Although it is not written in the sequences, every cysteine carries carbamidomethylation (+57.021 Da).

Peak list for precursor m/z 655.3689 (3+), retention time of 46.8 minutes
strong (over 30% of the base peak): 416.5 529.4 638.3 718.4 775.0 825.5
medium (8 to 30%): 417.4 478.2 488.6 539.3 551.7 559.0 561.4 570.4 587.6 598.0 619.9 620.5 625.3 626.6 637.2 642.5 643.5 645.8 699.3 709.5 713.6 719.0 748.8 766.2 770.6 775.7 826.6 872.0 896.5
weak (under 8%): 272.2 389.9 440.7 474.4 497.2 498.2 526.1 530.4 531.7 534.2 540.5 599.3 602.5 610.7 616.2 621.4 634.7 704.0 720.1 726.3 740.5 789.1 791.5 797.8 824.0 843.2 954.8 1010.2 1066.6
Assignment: AQAILQTVANPSGALLPSGR, confident, 99%
Modified residues: none | Elemental formula: C85H146N26O27 | Calculated monoisotopic mass: 1963.0851 Da | Precursor error: -0.1 ppm | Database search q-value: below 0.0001
Labelled peaks: 416.5: y4; 529.4: y5; 642.5: y6; 713.6: y7; 770.6: y8; 478.2: y10^2; 570.4: y12^2; 619.9: y13^2; 825.5: b8; 896.5: b9; 598.0: b12^2; 626.6: b13^2; 718.4: b15^2; 775.0: b16^2; 561.4: y12-18^2; 766.2: b16-18^2; 709.5: b7-17 or b15-18^2; 417.4: y4 iso1; 530.4: y5 iso1; 826.6: b8 iso1

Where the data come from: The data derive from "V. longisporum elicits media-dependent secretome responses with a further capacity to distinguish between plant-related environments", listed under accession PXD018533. The sample originates from Verticillium longisporum. Sample conditions: strain: Vl43; material: culture supernatant (exoproteome); medium: simulated xylem medium; time: 4 days in test medium after 4 days pre-culture. The proteins underwent trypsin digestion. Acquired on LTQ Orbitrap Velos with CID. Fragment masses are of low resolution, good to about 0.5 m/z.